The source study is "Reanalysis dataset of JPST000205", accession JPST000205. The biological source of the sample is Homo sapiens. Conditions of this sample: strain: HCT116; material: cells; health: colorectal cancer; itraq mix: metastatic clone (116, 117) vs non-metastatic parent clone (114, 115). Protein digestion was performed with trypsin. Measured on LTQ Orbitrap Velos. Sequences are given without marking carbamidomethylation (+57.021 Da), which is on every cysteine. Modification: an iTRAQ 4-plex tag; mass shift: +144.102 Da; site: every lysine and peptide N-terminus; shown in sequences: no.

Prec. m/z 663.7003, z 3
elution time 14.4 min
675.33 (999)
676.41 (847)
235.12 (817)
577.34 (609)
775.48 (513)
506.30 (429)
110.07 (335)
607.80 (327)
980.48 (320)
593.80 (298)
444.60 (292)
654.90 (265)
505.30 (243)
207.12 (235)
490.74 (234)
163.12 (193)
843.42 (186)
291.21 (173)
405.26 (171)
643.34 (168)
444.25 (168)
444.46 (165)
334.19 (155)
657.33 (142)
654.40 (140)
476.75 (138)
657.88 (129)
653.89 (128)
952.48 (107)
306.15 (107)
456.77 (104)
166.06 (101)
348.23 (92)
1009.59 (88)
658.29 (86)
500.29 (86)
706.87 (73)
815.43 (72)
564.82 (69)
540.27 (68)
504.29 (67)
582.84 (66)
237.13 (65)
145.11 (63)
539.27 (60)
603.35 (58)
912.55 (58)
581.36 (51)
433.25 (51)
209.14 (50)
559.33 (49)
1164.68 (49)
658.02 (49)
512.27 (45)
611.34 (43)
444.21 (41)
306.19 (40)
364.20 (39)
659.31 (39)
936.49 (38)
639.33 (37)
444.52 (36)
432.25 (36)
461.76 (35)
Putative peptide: MRQDPAHPHVVATGGK
Estimated probability: 90%
Molecular formula: C80[13C]6H141N27[15N]2O23S
Theoretical neutral mass: 1988.0618 Da
Share of listed intensity explained: 72%
Bond coverage: 12 of 15
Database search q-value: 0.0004
From protein: WD repeat-containing protein 74 (WDR74, Q6RFH5)
Protein positions: 136-151
Order not shown by the fragments: M1-R2, Q3-D4, P5-A6
Interpreted peaks: 110.07 -> Imm-H, 207.12 -> int(HP-CO), 209.14 -> int(HV-CO), 235.12 -> int(HP), 237.13 -> int(HV), 291.21 -> y1, 306.15 -> int(PAH), 334.19 -> int(PHV), 348.23 -> y2, 405.26 -> y3, 432.25 -> b2, 433.25 -> int(PHVV), 456.77 -> y8²⁺, 490.74 -> b7²⁺, 504.29 -> int(PHVVA), 505.30 -> y9²⁺, 506.30 -> y4, 539.27 -> b8²⁺, 540.27 -> int(PAHPH), 559.33 -> y5-H2O, 564.82 -> y10-H2O²⁺, 577.34 -> y5, 607.80 -> b9²⁺, 639.33 -> int(PAHPHV), 657.33 -> b10²⁺, 658.02 -> p-NH3³⁺, 675.33 -> b4, 676.41 -> y6, 706.87 -> b11²⁺, 775.48 -> y7, 815.43 -> a6, 843.42 -> b6, 952.48 -> a7, 980.48 -> b7, 1009.59 -> y9